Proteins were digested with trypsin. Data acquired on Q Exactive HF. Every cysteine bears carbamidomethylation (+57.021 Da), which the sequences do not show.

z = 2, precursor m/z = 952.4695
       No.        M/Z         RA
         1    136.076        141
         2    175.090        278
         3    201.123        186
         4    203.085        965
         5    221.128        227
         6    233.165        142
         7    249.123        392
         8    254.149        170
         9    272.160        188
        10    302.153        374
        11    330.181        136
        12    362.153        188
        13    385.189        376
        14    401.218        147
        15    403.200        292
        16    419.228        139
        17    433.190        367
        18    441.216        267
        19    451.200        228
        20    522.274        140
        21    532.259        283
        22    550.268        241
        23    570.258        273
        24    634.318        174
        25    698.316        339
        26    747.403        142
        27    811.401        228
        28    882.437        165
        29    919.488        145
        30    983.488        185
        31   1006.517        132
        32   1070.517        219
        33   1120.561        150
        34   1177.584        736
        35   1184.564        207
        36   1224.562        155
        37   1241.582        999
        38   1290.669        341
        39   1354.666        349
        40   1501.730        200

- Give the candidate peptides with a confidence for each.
  MAVTFIGNSTAIQEM[Oxidation]FK, near certain

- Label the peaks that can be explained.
  441.216: y3, 570.258: y4, 698.316: y5, 811.401: y6, 882.437: y7, 983.488: y8, 1070.517: y9, 1184.564: y10, 1241.582: y11, 1354.666: y12, 1501.730: y13, 203.085: b2, 302.153: b3, 403.200: b4, 550.268: b5, 634.318: y5-CH4SO, 747.403: y6-CH4SO, 919.488: y8-CH4SO, 1006.517: y9-CH4SO, 1120.561: y10-CH4SO, 1177.584: y11-CH4SO, 1224.562: y11-NH3, 1290.669: y12-CH4SO, 385.189: b4-H2O, 532.259: b5-H2O, 175.090: a2, 522.274: a5, 201.123: internal-VT, 221.128: internal-TF-CO, 249.123: internal-TF, 254.149: internal-AVT-H2O, 272.160: internal-AVT, 419.228: internal-AVTF

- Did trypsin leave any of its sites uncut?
  No.

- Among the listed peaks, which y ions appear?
  y3, y4, y5, y6, y7, y8, y9, y10, y11, y12 and y13.

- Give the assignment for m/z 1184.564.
  The peak at m/z 1184.564 comes from y10, that is, the last 10 residues (NSTAIQEMFK), charge 1+.

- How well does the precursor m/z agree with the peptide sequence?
  m/z (calc) = 952.4683; error = +1.3 ppm.